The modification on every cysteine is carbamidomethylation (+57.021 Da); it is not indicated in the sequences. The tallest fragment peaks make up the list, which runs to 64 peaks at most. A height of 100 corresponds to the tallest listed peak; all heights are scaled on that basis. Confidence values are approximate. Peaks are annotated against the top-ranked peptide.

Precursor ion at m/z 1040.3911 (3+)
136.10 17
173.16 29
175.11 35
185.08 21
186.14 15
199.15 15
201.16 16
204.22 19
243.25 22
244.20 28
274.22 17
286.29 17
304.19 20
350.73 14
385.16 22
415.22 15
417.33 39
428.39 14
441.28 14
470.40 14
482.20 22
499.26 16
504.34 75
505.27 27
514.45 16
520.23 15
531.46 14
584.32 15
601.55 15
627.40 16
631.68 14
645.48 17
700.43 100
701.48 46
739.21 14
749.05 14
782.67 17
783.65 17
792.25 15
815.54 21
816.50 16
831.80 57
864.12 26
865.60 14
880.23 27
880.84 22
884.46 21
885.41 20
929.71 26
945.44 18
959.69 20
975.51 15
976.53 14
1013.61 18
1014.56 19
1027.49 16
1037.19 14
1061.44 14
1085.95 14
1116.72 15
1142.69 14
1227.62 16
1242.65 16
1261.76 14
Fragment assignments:
| m/z | ion |
|---|---|
| 175.11 | y1 |
| 304.19 | y2 |
| 417.33 | y3 |
| 504.34 | y4 |
| 700.43 | y6 |
| 350.73 | y6^2 |
| 815.54 | y7 |
| 880.84 | y14^2 |
| 929.71 | y15^2 |
| 173.16 | b2 |
| 415.22 | b4 |
| 645.48 | b6 |
| 975.51 | b9 |
| 884.46 | y8-H3PO4 |
| 1013.61 | y9-H3PO4 |
| 831.80 | y14-H3PO4^2 |
| 627.40 | b6-H2O |
| 286.29 | b3 or y2-H2O |
| 505.27 | y4 13C |
| 701.48 | y6 13C |
Call: TALETESQDSAEPS(+79.97)GS(+79.97)EEES(+79.97)DPVSLER
Est. probability: 95%
Runners-up: none in contention
Elemental formula: C115H186N31O64P3
Calculated monoisotopic mass: 3118.1466 Da
Precursor mass error: +1.6 ppm
Bonds covered: 12 of 26
Observed mass: 3118.151 Da
Residues whose order the peaks leave open: T1-A2, L3-E4, T5-E6, S7-D9, S10-E12, S14-S20, P22-V23

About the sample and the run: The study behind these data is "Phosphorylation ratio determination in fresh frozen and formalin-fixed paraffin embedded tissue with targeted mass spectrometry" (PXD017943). The specimen is from Homo sapiens. Spectra from Orbitrap Fusion Lumos. MS2 resolution: low (0.5 m/z tolerance).